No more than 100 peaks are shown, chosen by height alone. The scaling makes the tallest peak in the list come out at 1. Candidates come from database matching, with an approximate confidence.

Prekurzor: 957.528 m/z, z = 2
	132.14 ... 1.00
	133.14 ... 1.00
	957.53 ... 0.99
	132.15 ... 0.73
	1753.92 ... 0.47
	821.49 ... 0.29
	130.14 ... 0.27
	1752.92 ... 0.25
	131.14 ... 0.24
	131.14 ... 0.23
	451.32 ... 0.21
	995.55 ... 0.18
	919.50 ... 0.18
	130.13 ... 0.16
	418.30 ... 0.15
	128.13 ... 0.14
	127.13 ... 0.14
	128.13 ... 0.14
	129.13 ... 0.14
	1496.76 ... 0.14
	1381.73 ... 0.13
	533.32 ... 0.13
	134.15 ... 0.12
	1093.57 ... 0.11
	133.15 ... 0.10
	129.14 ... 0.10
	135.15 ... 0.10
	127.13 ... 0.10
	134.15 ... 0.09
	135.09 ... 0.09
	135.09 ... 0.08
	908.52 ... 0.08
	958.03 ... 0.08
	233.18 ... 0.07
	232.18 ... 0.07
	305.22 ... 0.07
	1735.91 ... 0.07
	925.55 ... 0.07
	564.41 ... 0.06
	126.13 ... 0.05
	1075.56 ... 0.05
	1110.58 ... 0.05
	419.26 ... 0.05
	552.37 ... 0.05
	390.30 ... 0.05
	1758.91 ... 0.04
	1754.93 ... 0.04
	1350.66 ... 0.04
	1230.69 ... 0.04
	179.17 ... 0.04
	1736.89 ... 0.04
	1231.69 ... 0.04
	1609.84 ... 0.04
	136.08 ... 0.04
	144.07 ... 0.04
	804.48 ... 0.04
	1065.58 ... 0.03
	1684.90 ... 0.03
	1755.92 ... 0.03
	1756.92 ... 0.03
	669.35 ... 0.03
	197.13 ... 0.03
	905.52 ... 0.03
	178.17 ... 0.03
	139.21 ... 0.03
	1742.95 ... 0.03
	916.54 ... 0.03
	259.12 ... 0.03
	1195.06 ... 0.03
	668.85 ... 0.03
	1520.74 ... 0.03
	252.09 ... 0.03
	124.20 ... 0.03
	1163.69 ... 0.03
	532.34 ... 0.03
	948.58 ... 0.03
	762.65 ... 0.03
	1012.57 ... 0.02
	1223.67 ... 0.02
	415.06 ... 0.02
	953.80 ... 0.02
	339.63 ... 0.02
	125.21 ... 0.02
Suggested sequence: [+304.2071]-IDGTIDSSPC[+57.0215]LK[+304.2071], probability 99%
Elemental formula: C70[13C]14H142N16[15N]4O27S
Share of listed intensity explained: 78%
Bonds covered: 9 of 11
Organism: Mus musculus
Order not shown by the fragments: G3-T4, P9-C10
Matched peaks:
y1+ 451.32
y2+ 564.41
y4+ 821.49
y5+ 908.52
y6+ 995.55
y7+ 1110.58
y8+ 1223.67
y10+ 1381.73
y11+ 1496.76
b1+ 418.30
b2+ 533.32
b5+ 804.48
b6+ 919.50
b8+ 1093.57
b10+ 1350.66
b8-H2O+ 1075.56
a1+ 390.30
a8+ 1065.58
p++ 957.53
tag ion 305.22
reporter ion 126.13
reporter ion 127.13
reporter ion 127.13
reporter ion 128.13
reporter ion 128.13
reporter ion 129.13
reporter ion 129.14
reporter ion 130.13
reporter ion 130.14
reporter ion 131.14
reporter ion 131.14
reporter ion 132.14
reporter ion 132.15
reporter ion 133.14
reporter ion 133.15
reporter ion 134.15
reporter ion 134.15
reporter ion 135.15
p++ 13C 958.03

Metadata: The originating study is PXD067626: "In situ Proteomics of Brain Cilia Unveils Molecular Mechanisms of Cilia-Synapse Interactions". Material from Mus musculus was analysed. Protein digestion was performed with trypsin. Fragmented using HCD.